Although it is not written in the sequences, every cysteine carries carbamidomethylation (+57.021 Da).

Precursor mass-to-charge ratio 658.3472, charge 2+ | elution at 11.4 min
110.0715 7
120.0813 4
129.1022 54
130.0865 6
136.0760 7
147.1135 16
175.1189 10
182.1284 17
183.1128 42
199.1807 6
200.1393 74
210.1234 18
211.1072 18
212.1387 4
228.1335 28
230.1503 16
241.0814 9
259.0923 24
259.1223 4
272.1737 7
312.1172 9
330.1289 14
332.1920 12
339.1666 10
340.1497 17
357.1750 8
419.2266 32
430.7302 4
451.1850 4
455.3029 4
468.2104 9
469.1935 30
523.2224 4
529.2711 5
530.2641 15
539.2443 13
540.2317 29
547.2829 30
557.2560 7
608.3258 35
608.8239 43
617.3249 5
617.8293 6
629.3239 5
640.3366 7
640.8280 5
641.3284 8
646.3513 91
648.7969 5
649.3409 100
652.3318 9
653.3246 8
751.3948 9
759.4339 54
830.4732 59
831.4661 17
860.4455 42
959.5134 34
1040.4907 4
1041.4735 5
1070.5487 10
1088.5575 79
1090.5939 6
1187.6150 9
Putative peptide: QVEEAIVQSGQK - 0.99
Modified residues: none
Calculated monoisotopic mass: 1314.6779 Da
Explained intensity: 73%
Protein's organism: Homo sapiens
Precursor neutral mass: 1314.680 Da
Specificity: one end was not made by the enzyme
Stretches of unproven order: G10-Q11
Matched peaks:
129.1022  y1-H2O
130.0865  y1-NH3
147.1135  y1
200.1393  a2
210.1234  b2-H2O
211.1072  b2-NH3
228.1335  b2
241.0814  int EE-H2O
259.0923  int EE
312.1172  int EEA-H2O
330.1289  int EEA
332.1920  y3
339.1666  b3-H2O
340.1497  b3-NH3
357.1750  b3
419.2266  y4
468.2104  b4-H2O
469.1935  b4-NH3
529.2711  y5-H2O
539.2443  b5-H2O
540.2317  b5-NH3
547.2829  y5
557.2560  b5
629.3239  y6-NH3
646.3513  y6
649.3409  precursor-H2O++
652.3318  b6-H2O
751.3948  b7-H2O
759.4339  y7
830.4732  y8
959.5134  y9
1070.5487  y10-H2O
1088.5575  y10
1187.6150  y11

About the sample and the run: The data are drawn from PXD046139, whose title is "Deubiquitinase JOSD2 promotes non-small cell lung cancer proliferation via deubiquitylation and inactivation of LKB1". Sample organism: Homo sapiens. The study asks how the deubiquitinase JOSD2 promotes non-small cell lung cancer growth, and it identifies LKB1 as a substrate whose kinase activity JOSD2 suppresses. Experimental condition: material: cell lysate affinity pull-down. The protease here was trypsin. The measurements used Q Exactive Plus as the mass spectrometer and HCD for fragmentation.